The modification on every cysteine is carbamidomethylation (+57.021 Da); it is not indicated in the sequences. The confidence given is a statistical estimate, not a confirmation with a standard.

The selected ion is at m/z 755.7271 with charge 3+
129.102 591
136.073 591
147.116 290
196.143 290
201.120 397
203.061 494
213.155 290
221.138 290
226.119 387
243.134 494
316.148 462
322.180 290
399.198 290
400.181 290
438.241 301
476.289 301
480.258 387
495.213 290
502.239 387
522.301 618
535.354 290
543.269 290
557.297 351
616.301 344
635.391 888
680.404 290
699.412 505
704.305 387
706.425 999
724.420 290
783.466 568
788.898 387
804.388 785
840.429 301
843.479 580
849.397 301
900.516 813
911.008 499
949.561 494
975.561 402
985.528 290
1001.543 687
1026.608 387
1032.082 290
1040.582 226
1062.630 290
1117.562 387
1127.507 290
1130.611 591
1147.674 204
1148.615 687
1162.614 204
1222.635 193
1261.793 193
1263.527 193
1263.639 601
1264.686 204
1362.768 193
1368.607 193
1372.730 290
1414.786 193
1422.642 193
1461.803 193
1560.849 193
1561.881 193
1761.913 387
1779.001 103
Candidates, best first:
* KFDLGQDVVDFTGHALALYR (prob. 0.99)
Modifications: none | Theoretical neutral mass: 2264.1590 Da | Matched intensity: 37% | Observed mass: 2264.159 Da | Order not shown by the fragments: K1-L4, G5-Q6, A17-R20
Peak labels: {"136.073": "Y immonium", "400.181": "int(GQDV)", "522.301": "y4", "635.391": "y5", "706.425": "y6", "788.898": "y14²⁺", "804.388": "b7", "843.479": "y7", "900.516": "y8", "1001.543": "y9", "1117.562": "b10", "1130.611": "y10-H2O", "1148.615": "y10", "1263.639": "y11", "1461.803": "y13", "1761.913": "y16"}

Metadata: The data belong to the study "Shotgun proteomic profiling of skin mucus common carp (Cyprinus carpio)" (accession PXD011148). The sample comes from Cyprinus carpio. For digestion, trypsin was used. Analysis was carried out on TripleTOF 5600.